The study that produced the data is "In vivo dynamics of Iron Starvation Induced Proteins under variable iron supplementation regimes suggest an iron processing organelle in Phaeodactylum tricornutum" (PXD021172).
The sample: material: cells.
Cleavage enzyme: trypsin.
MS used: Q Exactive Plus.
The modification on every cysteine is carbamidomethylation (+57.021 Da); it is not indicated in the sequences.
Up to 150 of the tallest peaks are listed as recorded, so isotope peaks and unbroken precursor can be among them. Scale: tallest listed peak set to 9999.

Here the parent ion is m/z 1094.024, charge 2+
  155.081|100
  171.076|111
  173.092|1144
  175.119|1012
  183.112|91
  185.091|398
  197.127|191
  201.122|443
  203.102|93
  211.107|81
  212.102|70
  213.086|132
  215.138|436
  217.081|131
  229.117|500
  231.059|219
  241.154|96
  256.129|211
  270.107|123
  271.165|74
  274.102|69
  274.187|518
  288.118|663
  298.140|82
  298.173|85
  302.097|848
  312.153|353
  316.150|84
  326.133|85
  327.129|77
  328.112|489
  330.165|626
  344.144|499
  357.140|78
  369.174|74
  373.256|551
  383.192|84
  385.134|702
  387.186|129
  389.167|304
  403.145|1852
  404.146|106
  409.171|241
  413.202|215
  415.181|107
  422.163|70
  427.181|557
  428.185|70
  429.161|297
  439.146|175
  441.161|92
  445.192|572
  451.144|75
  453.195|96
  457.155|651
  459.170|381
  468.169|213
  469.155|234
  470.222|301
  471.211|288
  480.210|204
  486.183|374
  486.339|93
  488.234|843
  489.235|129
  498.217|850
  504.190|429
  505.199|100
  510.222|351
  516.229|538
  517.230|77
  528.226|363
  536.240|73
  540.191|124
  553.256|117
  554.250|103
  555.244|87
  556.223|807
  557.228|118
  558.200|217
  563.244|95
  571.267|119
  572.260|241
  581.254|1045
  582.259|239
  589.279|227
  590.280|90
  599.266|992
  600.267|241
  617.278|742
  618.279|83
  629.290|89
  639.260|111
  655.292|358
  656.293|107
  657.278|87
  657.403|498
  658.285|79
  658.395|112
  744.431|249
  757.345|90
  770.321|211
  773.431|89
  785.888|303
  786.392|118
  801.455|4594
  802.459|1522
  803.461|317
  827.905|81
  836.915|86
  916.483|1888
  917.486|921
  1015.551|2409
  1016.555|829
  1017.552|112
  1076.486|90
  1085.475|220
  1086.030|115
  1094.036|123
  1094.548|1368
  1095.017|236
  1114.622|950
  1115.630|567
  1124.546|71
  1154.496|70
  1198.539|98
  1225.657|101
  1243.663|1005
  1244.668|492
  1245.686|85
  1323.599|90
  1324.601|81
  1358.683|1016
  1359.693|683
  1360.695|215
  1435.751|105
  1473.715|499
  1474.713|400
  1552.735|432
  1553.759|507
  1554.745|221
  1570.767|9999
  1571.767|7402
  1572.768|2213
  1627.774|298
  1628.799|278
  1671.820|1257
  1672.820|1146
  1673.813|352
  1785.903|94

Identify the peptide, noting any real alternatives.
TADDLTPDDEVVDGSGNIVVR [0.99]

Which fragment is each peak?
175.119,y1
274.187,y2
373.256,y3
486.339,y4
657.403,y6
744.431,y7
801.455,y8
916.483,y9
1015.551,y10
1114.622,y11
1243.663,y12
1358.683,y13
1473.715,y14
1570.767,y15
785.888,y15++
1671.820,y16
173.092,b2
288.118,b3
403.145,b4
516.229,b5
617.278,b6
1225.657,y12-H2O
827.905,y16-NH3++
155.081,b2-H2O
270.107,b3-H2O
385.134,b4-H2O
498.217,b5-H2O
599.266,b6-H2O
488.234,a5
589.279,a6
185.091,int. PD-CO
197.127,int. LT-H2O
201.122,int. DL-CO
213.086,int. PD
215.138,int. LT
229.117,int. DL
231.059,int. DD
302.097,int. ADD
312.153,int. DLT-H2O
328.112,int. PDD
330.165,int. DLT
344.144,int. DDL
415.181,int. ADDL
429.161,int. TPDD
445.192,int. DDLT
457.155,int. PDDE
459.170,int. DDEV
556.223,int. PDDEV
655.292,int. PDDEVV
404.146,b4 isotope
489.235,a5 isotope
517.230,b5 isotope
557.228,int. PDDEV isotope
590.280,a6 isotope
600.267,b6-H2O isotope
618.279,b6 isotope
656.293,int. PDDEVV isotope
786.392,y15++ isotope
802.459,y8 isotope
803.461,y8 2nd isotope
917.486,y9 isotope
1016.555,y10 isotope
1017.552,y10 2nd isotope
1115.630,y11 isotope
1244.668,y12 isotope
1359.693,y13 isotope
1360.695,y13 2nd isotope
1474.713,y14 isotope
1571.767,y15 isotope
1572.768,y15 2nd isotope
1672.820,y16 isotope
1673.813,y16 2nd isotope

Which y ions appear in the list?
y1, y2, y3, y4, y6, y7, y8, y9, y10, y11, y12, y13, y14, y15 and y16.

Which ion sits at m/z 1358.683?
That's y13 at m/z 1358.683, in other words the last 13 residues (DEVVDGSGNIVVR), charge 1+.

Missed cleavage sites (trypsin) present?
It has none.